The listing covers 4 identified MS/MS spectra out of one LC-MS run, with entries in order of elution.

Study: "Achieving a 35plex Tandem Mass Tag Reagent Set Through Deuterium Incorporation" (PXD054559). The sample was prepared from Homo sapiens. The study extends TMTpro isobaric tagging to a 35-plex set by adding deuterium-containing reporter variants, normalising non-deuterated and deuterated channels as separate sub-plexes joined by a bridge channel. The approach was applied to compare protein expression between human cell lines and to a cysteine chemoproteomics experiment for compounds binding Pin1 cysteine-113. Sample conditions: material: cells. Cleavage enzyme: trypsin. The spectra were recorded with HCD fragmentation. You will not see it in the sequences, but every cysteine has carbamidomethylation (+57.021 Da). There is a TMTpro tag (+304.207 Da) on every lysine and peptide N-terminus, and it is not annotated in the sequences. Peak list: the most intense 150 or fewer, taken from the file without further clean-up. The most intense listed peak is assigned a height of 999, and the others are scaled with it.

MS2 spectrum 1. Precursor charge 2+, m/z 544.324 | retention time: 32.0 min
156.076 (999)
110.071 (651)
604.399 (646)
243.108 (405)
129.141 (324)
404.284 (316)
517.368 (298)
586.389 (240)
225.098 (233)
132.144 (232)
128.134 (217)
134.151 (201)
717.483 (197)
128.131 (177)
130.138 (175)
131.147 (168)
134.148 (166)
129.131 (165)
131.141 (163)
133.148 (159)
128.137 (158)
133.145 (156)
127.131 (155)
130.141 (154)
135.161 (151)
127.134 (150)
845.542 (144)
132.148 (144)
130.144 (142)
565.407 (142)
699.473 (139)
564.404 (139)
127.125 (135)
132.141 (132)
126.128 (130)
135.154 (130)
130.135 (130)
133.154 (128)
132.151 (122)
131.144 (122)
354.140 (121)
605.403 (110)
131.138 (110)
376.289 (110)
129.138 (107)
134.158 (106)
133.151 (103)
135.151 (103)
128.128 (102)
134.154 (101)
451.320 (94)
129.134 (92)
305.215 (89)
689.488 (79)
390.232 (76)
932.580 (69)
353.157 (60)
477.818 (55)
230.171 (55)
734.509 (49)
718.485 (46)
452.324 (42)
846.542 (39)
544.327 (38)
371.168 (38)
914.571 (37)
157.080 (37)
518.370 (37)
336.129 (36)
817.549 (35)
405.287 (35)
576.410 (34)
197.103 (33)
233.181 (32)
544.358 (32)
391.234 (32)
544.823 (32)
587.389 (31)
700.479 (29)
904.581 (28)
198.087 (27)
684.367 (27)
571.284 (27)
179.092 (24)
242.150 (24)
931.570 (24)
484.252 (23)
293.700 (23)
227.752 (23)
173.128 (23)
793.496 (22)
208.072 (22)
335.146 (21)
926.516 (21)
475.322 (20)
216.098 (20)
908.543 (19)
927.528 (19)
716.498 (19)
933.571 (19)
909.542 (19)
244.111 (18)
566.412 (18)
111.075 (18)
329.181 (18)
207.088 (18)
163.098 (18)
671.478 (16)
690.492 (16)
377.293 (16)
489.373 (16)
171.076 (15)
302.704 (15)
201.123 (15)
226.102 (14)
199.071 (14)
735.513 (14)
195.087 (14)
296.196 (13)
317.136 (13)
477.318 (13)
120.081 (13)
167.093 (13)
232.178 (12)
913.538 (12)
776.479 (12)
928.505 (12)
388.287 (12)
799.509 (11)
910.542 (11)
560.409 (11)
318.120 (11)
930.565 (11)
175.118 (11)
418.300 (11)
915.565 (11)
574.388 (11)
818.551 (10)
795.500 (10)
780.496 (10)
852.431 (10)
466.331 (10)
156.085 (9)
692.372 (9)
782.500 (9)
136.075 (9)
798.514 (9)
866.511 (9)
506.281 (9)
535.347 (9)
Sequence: VLSIQSH, firm
Matched peaks: [(156.076, "y1"), (243.108, "y2"), (371.168, "y3"), (484.252, "y4"), (571.284, "y5"), (684.367, "y6"), (404.284, "b1"), (517.368, "b2"), (604.399, "b3"), (717.483, "b4"), (845.542, "b5"), (932.580, "b6"), (225.098, "y2-H2O"), (353.157, "y3-H2O"), (354.140, "y3-NH3"), (586.389, "b3-H2O"), (699.473, "b4-H2O"), (914.571, "b6-H2O"), (376.289, "a1"), (489.373, "a2"), (576.410, "a3"), (689.488, "a4"), (817.549, "a5"), (904.581, "a6"), (544.327, "p^2"), (173.128, "internal LS-CO"), (198.087, "internal QS-H2O"), (201.123, "internal LS"), (216.098, "internal QS"), (242.150, "internal IQ"), (329.181, "internal SIQ"), (110.071, "immonium H"), (305.215, "intact tag"), (126.128, "reporter ion"), (127.125, "reporter ion"), (127.131, "reporter ion"), (127.134, "reporter ion"), (128.128, "reporter ion"), (128.131, "reporter ion"), (128.134, "reporter ion"), (128.137, "reporter ion"), (129.131, "reporter ion"), (129.134, "reporter ion"), (129.138, "reporter ion"), (129.141, "reporter ion"), (130.135, "reporter ion"), (130.138, "reporter ion"), (130.141, "reporter ion"), (130.144, "reporter ion"), (131.138, "reporter ion"), (131.141, "reporter ion"), (131.144, "reporter ion"), (131.147, "reporter ion"), (132.141, "reporter ion"), (132.144, "reporter ion"), (132.148, "reporter ion"), (132.151, "reporter ion"), (133.145, "reporter ion"), (133.148, "reporter ion"), (133.151, "reporter ion"), (133.154, "reporter ion"), (134.148, "reporter ion"), (134.151, "reporter ion"), (134.154, "reporter ion"), (134.158, "reporter ion"), (135.151, "reporter ion"), (135.154, "reporter ion"), (135.161, "reporter ion"), (111.075, "immonium H 13C"), (157.080, "y1 13C"), (226.102, "y2-H2O 13C"), (244.111, "y2 13C"), (377.293, "a1 13C"), (405.287, "b1 13C"), (518.370, "b2 13C"), (544.823, "p^2 13C"), (587.389, "b3-H2O 13C"), (605.403, "b3 13C"), (690.492, "a4 13C"), (700.479, "b4-H2O 13C"), (718.485, "b4 13C"), (818.551, "a5 13C"), (846.542, "b5 13C")]

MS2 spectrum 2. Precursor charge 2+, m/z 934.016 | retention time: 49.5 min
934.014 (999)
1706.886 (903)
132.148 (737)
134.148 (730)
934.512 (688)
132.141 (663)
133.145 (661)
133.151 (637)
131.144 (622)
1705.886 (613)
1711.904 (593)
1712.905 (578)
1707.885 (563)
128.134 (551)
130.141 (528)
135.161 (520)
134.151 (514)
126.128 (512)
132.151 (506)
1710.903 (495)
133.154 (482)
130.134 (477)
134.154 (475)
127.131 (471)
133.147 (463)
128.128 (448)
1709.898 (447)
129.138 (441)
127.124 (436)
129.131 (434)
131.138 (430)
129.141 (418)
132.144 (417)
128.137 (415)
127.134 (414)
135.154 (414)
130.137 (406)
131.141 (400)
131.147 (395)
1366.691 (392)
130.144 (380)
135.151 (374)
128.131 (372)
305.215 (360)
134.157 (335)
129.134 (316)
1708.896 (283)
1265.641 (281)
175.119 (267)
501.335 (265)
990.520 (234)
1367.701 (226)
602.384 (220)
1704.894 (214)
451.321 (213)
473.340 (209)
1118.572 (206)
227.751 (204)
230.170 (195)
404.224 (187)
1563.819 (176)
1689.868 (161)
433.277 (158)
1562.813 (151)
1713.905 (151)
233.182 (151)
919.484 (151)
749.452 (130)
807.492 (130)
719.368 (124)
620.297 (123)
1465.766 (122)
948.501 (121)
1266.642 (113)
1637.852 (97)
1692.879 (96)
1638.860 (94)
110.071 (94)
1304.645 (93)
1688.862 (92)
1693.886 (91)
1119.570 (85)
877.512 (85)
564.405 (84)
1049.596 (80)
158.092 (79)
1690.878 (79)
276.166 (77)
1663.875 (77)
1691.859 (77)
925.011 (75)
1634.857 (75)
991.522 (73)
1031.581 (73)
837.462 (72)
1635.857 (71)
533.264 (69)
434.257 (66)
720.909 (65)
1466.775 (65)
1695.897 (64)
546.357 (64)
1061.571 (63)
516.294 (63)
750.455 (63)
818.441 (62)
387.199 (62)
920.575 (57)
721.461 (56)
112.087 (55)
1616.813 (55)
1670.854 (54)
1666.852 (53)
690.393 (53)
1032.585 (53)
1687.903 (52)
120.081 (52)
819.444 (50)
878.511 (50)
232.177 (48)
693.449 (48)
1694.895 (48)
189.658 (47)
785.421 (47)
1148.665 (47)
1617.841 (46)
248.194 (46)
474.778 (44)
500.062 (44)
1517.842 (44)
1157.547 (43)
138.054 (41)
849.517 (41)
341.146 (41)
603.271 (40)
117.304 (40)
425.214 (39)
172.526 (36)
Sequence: PVTFQATVVSEQTR, firm
Matched peaks: [(175.119, "y1"), (276.166, "y2"), (404.224, "y3"), (533.264, "y4"), (620.297, "y5"), (719.368, "y6"), (818.441, "y7"), (919.484, "y8"), (990.520, "y9"), (1118.572, "y10"), (1265.641, "y11"), (1366.691, "y12"), (1465.766, "y13"), (501.335, "b2"), (602.384, "b3"), (749.452, "b4"), (877.512, "b5"), (1049.596, "b7"), (1148.665, "b8"), (158.092, "y1-NH3"), (387.199, "y3-NH3"), (603.271, "y5-NH3"), (1031.581, "b7-H2O"), (473.340, "a2"), (721.461, "a4"), (849.517, "a5"), (925.011, "p-H2O^2"), (934.014, "p^2"), (112.087, "immonium R-NH3"), (120.081, "immonium F"), (305.215, "intact tag"), (126.128, "reporter ion"), (127.124, "reporter ion"), (127.131, "reporter ion"), (127.134, "reporter ion"), (128.128, "reporter ion"), (128.131, "reporter ion"), (128.134, "reporter ion"), (128.137, "reporter ion"), (129.131, "reporter ion"), (129.134, "reporter ion"), (129.138, "reporter ion"), (129.141, "reporter ion"), (130.134, "reporter ion"), (130.137, "reporter ion"), (130.141, "reporter ion"), (130.144, "reporter ion"), (131.138, "reporter ion"), (131.141, "reporter ion"), (131.144, "reporter ion"), (131.147, "reporter ion"), (132.141, "reporter ion"), (132.144, "reporter ion"), (132.148, "reporter ion"), (132.151, "reporter ion"), (133.145, "reporter ion"), (133.147, "reporter ion"), (133.151, "reporter ion"), (133.154, "reporter ion"), (134.148, "reporter ion"), (134.151, "reporter ion"), (134.154, "reporter ion"), (134.157, "reporter ion"), (135.151, "reporter ion"), (135.154, "reporter ion"), (135.161, "reporter ion"), (750.455, "b4 13C"), (819.444, "y7 13C"), (878.511, "b5 13C"), (934.512, "p^2 13C"), (991.522, "y9 13C"), (1032.585, "b7-H2O 13C"), (1119.570, "y10 13C"), (1266.642, "y11 13C"), (1367.701, "y12 13C"), (1466.775, "y13 13C")]

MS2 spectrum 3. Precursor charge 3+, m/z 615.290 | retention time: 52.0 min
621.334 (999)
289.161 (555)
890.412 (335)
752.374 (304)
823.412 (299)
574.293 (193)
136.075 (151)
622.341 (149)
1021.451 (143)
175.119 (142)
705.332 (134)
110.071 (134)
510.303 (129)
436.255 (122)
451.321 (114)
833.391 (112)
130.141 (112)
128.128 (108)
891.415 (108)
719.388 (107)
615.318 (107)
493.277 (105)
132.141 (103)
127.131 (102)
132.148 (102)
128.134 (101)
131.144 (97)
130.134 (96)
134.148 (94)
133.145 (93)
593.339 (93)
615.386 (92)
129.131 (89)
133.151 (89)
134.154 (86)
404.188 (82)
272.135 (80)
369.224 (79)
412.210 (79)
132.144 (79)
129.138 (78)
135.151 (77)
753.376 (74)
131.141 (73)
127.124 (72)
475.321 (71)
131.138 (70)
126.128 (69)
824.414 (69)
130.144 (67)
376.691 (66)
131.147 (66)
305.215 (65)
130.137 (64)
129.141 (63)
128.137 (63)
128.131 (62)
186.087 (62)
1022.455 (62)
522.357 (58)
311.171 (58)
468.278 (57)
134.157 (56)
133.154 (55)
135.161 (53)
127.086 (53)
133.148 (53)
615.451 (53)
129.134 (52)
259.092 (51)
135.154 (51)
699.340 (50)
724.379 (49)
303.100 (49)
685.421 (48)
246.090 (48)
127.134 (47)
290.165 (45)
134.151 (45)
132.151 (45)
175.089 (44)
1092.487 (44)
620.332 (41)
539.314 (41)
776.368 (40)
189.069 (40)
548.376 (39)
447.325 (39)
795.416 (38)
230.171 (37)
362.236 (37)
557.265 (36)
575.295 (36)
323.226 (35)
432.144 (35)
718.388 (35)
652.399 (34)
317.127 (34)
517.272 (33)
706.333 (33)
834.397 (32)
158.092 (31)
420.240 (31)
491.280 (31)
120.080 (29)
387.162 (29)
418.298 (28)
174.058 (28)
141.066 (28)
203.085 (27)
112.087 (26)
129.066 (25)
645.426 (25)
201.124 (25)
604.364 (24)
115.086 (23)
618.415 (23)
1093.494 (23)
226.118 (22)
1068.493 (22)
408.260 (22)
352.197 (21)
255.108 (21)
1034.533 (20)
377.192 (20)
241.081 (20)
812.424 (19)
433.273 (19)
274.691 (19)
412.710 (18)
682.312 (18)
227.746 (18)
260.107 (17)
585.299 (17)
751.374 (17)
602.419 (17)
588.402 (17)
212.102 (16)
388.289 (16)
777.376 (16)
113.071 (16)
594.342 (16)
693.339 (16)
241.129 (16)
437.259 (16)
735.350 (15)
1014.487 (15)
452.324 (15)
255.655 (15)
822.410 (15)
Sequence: MGQMAMGGAMGIN(deam)NR, firm
Matched peaks: [(175.119, "y1"), (289.161, "y2"), (404.188, "y3"), (517.272, "y4"), (574.293, "y5"), (705.332, "y6"), (776.368, "y7"), (833.391, "y8"), (890.412, "y9"), (1021.451, "y10"), (1092.487, "y11"), (436.255, "b1"), (493.277, "b2"), (621.334, "b3"), (752.374, "b4"), (823.412, "b5"), (1068.493, "b8"), (158.092, "y1-NH3"), (272.135, "y2-NH3"), (387.162, "y3-NH3"), (557.265, "y5-NH3"), (735.350, "b4-NH3"), (408.260, "a1"), (593.339, "a3"), (724.379, "a4"), (795.416, "a5"), (129.066, "internal GA"), (175.089, "internal MA-CO"), (186.087, "internal GQ"), (189.069, "internal MG"), (203.085, "internal MA"), (246.090, "internal MGG"), (260.107, "internal QM"), (317.127, "internal GQM"), (112.087, "immonium R-NH3"), (305.215, "intact tag"), (126.128, "reporter ion"), (127.124, "reporter ion"), (127.131, "reporter ion"), (127.134, "reporter ion"), (128.128, "reporter ion"), (128.131, "reporter ion"), (128.134, "reporter ion"), (128.137, "reporter ion"), (129.131, "reporter ion"), (129.134, "reporter ion"), (129.138, "reporter ion"), (129.141, "reporter ion"), (130.134, "reporter ion"), (130.137, "reporter ion"), (130.141, "reporter ion"), (130.144, "reporter ion"), (131.138, "reporter ion"), (131.141, "reporter ion"), (131.144, "reporter ion"), (131.147, "reporter ion"), (132.141, "reporter ion"), (132.144, "reporter ion"), (132.148, "reporter ion"), (132.151, "reporter ion"), (133.145, "reporter ion"), (133.148, "reporter ion"), (133.151, "reporter ion"), (133.154, "reporter ion"), (134.148, "reporter ion"), (134.151, "reporter ion"), (134.154, "reporter ion"), (134.157, "reporter ion"), (135.151, "reporter ion"), (135.154, "reporter ion"), (135.161, "reporter ion"), (290.165, "y2 13C"), (437.259, "b1 13C"), (575.295, "y5 13C"), (594.342, "a3 13C"), (622.341, "b3 13C"), (706.333, "y6 13C"), (753.376, "b4 13C"), (777.376, "y7 13C"), (824.414, "b5 13C"), (834.397, "y8 13C"), (891.415, "y9 13C"), (1022.455, "y10 13C"), (1093.494, "y11 13C")]

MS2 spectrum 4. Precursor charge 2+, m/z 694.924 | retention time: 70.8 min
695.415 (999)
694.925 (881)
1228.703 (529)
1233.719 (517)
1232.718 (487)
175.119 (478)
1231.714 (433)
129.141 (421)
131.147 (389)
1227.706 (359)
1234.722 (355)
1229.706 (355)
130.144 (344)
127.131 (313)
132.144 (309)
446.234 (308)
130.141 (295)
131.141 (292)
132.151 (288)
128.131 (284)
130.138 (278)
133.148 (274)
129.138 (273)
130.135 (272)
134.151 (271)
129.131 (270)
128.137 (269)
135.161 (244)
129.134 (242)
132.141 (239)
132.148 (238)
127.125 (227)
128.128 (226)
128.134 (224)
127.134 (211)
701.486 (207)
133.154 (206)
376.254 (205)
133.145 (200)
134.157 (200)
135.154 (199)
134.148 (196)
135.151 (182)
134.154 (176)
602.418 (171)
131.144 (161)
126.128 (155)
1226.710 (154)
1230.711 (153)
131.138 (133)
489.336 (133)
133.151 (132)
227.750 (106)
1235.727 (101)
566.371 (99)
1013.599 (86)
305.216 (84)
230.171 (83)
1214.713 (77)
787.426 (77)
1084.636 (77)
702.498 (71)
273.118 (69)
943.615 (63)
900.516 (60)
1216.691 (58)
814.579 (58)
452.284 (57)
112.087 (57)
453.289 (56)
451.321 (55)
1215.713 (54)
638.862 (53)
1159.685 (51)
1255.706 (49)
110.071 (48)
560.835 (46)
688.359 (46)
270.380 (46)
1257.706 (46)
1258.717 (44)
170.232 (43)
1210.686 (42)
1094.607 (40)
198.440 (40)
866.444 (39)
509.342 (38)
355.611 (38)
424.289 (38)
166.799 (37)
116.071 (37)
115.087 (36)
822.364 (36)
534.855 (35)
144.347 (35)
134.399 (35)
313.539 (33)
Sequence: ALIVLEGVDR, firm
Matched peaks: [(175.119, "y1"), (446.234, "y4"), (688.359, "y6"), (787.426, "y7"), (900.516, "y8"), (1013.599, "y9"), (376.254, "b1"), (489.336, "b2"), (602.418, "b3"), (701.486, "b4"), (814.579, "b5"), (943.615, "b6"), (273.118, "y2-NH3"), (694.925, "p^2"), (112.087, "immonium R-NH3"), (305.216, "intact tag"), (126.128, "reporter ion"), (127.125, "reporter ion"), (127.131, "reporter ion"), (127.134, "reporter ion"), (128.128, "reporter ion"), (128.131, "reporter ion"), (128.134, "reporter ion"), (128.137, "reporter ion"), (129.131, "reporter ion"), (129.134, "reporter ion"), (129.138, "reporter ion"), (129.141, "reporter ion"), (130.135, "reporter ion"), (130.138, "reporter ion"), (130.141, "reporter ion"), (130.144, "reporter ion"), (131.138, "reporter ion"), (131.141, "reporter ion"), (131.144, "reporter ion"), (131.147, "reporter ion"), (132.141, "reporter ion"), (132.144, "reporter ion"), (132.148, "reporter ion"), (132.151, "reporter ion"), (133.145, "reporter ion"), (133.148, "reporter ion"), (133.151, "reporter ion"), (133.154, "reporter ion"), (134.148, "reporter ion"), (134.151, "reporter ion"), (134.154, "reporter ion"), (134.157, "reporter ion"), (135.151, "reporter ion"), (135.154, "reporter ion"), (135.161, "reporter ion")]